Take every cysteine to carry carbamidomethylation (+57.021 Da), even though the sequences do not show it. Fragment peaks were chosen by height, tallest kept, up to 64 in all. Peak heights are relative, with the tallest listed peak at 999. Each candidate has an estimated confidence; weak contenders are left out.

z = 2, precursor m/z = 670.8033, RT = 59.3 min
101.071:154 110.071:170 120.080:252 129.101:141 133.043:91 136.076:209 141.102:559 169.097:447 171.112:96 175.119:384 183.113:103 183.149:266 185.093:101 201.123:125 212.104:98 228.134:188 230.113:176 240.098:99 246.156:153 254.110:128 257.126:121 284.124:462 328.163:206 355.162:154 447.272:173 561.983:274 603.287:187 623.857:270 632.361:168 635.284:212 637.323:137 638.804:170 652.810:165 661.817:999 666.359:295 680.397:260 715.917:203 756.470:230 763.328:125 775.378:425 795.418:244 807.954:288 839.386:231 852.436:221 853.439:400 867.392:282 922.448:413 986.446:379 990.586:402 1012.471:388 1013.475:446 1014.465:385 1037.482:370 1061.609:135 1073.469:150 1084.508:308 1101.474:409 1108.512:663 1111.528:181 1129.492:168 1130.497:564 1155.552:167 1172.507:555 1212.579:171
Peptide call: APADFSDM[+15.9949]MLAR
Certainty: tentative
Could also be: APADFSDMM[+15.9949]LAR [tentative]
Same sequence; the site is what is uncertain.
Protein: Tsp1 domain TSP12 (Precursor),related protein (TGME49_279420, S8G720)
Position in protein: 437-448
Organism: Toxoplasma gondii
Neutral mass: 1339.592 Da
Peak labels, taking the likeliest candidate:
y1	175.12
y2	246.16
y5	637.32
y7	839.39
y8	986.45
y9	1101.47
y10	1172.51
y11^2	635.28
b2	169.10
b4	355.16
y7-CH4SO	775.38
y8-CH4SO	922.45
y10-CH4SO	1108.51
y11-CH4SO^2	603.29
a2	141.10
p-CH4SO^2	638.80
PAD internal	284.12
imm. F	120.08
Further peaks fit a co-eluting peptide: QGAACWTAFTAR (2+, m/z 670.32): b3 257.13, b4 328.16, y6 666.36, y7 852.44, y8 1012.47

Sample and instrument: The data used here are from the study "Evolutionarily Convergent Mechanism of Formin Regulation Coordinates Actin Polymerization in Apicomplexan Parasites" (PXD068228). Species sampled: Toxoplasma gondii ME49. Sample conditions: strain: ME49; extract: in-gel tryptic digest. The protease used was trypsin. MS instrument: Orbitrap Eclipse.